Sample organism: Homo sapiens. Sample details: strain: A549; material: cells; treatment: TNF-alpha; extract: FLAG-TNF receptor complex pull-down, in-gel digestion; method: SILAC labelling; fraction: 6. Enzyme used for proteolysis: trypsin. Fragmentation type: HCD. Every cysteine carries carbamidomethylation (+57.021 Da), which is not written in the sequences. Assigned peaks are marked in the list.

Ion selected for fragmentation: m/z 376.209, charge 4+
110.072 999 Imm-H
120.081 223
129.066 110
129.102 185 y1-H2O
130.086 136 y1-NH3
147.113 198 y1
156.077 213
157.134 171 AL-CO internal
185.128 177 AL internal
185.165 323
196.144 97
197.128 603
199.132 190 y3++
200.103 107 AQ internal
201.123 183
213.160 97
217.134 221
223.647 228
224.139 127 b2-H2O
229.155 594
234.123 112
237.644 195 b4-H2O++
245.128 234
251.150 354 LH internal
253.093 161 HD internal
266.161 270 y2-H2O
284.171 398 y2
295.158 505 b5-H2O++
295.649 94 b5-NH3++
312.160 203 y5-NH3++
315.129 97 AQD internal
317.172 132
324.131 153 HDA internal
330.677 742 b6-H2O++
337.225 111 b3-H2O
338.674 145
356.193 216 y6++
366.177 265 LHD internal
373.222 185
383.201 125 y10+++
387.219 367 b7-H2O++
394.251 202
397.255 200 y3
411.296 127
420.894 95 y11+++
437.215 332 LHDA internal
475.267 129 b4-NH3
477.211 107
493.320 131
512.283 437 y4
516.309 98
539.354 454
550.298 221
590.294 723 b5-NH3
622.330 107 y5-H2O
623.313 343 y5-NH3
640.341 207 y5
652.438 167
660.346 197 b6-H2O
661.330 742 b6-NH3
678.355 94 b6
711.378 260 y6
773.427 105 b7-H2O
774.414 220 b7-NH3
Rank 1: QLLHDALAQDLHK
Confidence: very high
Mods: none; Calculated monoisotopic mass: 1500.8049 Da; Share of listed intensity explained: 67%; Protein's organism: Homo sapiens